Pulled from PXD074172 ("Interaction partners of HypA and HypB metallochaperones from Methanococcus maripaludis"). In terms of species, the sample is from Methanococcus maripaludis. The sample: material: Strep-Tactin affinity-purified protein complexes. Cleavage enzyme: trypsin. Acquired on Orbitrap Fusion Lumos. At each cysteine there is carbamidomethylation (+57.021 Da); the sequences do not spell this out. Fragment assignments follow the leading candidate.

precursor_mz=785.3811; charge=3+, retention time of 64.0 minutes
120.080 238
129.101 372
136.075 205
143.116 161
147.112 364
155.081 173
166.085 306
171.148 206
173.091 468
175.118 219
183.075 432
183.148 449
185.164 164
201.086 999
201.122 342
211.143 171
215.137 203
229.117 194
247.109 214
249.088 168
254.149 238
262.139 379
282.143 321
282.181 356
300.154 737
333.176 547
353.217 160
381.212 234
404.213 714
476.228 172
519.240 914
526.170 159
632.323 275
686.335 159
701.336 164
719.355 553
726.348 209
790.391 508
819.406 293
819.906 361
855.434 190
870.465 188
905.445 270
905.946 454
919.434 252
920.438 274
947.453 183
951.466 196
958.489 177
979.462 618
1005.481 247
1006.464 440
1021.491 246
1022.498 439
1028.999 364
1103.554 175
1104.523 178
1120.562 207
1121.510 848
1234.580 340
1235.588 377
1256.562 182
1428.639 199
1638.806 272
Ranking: unidentified